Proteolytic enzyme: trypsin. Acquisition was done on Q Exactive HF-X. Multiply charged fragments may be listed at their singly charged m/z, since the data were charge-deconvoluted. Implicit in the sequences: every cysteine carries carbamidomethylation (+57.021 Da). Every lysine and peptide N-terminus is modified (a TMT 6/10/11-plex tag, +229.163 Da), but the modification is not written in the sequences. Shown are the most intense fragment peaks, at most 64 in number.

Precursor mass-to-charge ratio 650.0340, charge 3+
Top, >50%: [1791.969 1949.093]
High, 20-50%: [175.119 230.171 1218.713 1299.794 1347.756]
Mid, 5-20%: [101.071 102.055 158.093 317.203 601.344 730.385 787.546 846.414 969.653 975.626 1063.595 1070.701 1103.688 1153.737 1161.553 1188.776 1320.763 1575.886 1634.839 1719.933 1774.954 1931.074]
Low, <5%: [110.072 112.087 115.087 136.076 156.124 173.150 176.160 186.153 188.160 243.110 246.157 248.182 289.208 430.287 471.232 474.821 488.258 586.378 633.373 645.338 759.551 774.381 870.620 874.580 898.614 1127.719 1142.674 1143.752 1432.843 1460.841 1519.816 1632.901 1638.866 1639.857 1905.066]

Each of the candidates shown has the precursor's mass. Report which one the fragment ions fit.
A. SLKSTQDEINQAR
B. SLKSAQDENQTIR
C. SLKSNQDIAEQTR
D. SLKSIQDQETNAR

Answer: A
Matched ions (b and y): 15 for A, 6 for B, 6 for C and 7 for D.

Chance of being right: 0.99
Matched peaks: 101.071 Q immonium, 102.055 E immonium, 112.087 R-NH3 immonium, 158.093 y1-NH3+, 175.119 y1+, 230.171 cleaved tag, 246.157 y2+, 289.208 a1+, 317.203 b1+, 430.287 b2+, 471.232 y4-NH3+, 488.258 y4+, 601.344 y5+, 730.385 y6+, 759.551 a3+, 787.546 b3+, 874.580 b4+, 975.626 b5+, 1103.688 b6+, 1161.553 y10+, 1218.713 b7+, 1347.756 b8+, 1432.843 a9+, 1460.841 b9+